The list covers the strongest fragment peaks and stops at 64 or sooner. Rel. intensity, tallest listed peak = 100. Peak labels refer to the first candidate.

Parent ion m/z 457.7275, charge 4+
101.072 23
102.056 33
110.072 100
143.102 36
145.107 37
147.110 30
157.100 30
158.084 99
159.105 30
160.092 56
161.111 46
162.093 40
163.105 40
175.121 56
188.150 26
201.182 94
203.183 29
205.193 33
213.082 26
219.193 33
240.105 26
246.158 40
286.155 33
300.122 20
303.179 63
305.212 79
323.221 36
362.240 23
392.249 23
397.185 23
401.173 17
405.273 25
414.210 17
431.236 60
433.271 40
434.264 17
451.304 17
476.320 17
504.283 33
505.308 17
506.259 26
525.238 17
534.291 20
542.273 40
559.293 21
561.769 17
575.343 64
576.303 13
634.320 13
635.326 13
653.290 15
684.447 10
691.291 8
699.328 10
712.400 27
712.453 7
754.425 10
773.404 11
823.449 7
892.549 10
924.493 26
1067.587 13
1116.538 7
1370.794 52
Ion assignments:
ion	m/z
y1	175.121
y2	303.179
y3	431.236
y4	559.293
b1	362.240
b2	433.271
b4	575.343
b5	712.400
b7	924.493
b8(2+)	506.259
b11(2+)	699.328
y2-NH3	286.155
y3-NH3	414.210
y4-NH3	542.273
b9-H2O(2+)	561.769
a2	405.273
a3	476.320
immonium Q	101.072
immonium E	102.056
immonium H	110.072
intact tag	305.212
Proposed sequence: (itraq8)-GAAAHPDSEEQQQR [0.99]
Formula: C67[13C]7H118N25[15N]O28
Calculated monoisotopic mass: 1826.8814 Da
Mass error: -0.3 ppm
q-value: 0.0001
Protein: Talin-1 (TLN1, Q9Y490)
Position in protein: 876-889
Taxon: Homo sapiens
Observed mass: 1826.881 Da
Stretches of unproven order: P6-D7

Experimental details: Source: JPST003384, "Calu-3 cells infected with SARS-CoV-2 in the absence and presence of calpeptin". Organism of origin: Homo sapiens. Conditions of this sample: strain: Calu-3; material: cells. Enzyme used for proteolysis: trypsin. These spectra were measured on TripleTOF 5600.